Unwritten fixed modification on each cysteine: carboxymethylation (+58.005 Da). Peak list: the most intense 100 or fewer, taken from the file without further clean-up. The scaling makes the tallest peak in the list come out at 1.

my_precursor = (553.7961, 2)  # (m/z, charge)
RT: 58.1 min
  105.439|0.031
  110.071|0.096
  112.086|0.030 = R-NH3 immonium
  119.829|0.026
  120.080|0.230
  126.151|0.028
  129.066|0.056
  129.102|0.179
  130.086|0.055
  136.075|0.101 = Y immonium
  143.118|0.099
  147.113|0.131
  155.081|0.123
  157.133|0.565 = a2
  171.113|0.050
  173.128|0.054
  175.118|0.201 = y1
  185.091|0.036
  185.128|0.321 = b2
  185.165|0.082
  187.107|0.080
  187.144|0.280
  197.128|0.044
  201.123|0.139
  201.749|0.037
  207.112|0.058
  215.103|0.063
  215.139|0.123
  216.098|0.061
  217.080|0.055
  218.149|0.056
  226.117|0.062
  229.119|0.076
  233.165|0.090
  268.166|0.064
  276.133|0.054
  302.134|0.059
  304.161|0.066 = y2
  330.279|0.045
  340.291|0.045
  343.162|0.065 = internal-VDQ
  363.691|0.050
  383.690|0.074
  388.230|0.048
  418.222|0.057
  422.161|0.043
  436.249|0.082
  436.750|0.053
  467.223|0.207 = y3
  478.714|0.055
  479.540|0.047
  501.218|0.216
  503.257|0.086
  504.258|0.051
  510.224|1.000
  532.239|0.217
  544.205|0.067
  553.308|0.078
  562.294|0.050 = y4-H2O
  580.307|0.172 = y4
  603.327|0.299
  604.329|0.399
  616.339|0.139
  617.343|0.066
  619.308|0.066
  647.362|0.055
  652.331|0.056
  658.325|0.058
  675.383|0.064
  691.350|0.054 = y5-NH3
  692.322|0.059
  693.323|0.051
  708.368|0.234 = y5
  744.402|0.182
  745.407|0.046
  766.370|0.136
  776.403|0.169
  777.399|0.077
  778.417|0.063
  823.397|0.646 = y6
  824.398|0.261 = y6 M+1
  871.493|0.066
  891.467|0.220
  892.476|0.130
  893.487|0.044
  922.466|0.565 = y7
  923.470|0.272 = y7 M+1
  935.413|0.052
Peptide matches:
- ALVDQLYER (prob. 0.99)
Elemental formula: C49H79N13O16
Intensity explained: 34%
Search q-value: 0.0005
Residues whose order the peaks leave open: A1-L2

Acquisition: The sample originates from Sus scrofa. Experimental condition: material: vocal fold; treatment: native (not decellularized). For digestion, trypsin was used. The instrument was Orbitrap Fusion.